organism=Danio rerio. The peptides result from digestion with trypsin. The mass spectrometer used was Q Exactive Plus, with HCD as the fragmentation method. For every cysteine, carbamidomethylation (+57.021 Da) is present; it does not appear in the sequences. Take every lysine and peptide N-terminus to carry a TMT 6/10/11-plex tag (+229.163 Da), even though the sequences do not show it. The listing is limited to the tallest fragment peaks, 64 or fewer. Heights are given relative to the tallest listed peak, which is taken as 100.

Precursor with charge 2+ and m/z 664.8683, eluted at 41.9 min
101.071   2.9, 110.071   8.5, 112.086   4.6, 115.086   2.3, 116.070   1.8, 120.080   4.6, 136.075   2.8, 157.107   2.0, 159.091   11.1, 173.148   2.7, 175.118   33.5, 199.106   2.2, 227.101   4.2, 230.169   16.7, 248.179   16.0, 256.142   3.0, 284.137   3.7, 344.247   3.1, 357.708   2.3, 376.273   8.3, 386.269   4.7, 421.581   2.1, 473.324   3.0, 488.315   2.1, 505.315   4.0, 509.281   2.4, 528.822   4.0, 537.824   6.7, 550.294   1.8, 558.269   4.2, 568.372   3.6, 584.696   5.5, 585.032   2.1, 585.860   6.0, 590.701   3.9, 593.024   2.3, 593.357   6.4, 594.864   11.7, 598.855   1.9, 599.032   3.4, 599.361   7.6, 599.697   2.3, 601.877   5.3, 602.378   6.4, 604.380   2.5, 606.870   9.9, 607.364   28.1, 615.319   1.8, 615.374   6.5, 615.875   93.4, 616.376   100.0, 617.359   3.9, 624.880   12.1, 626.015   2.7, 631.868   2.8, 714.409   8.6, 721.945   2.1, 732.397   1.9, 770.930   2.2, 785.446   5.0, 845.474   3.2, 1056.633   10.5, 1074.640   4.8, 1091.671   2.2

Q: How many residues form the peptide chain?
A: 8 residues in total.

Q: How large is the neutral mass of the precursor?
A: Subtract 1.00728 from the m/z and multiply the result by 2: 1327.722 Da.

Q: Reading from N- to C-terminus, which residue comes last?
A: Arginine, i.e. R.

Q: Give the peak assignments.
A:
y1 +R	175.118
y4 +LFD	550.294
b1 +R	386.269
y1-H2O	157.107
y6-H3PO4	732.397
y7-H3PO4	845.474
b3-H3PO4	568.372
b7-H3PO4	1056.633
b7-H3PO4²⁺	528.822
precursor-H3PO4²⁺	615.875
R-NH3 immonium	112.086
F immonium	120.080
whole tag	230.169
precursor-H3PO4²⁺ iso1	616.376

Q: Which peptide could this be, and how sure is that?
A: RIS[Phospho]LLFDR, very high, 99%

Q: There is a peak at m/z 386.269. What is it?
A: Ion: b1. m/z: 386.269. Corresponds to the first residue (R), charge 1+.

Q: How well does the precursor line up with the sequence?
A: theoretical_mz=664.8681; error=+0.3 ppm.

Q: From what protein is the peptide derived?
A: 182 kDa tankyrase-1-binding protein (tnks1bp1, G1EIL6), residues 225 to 232.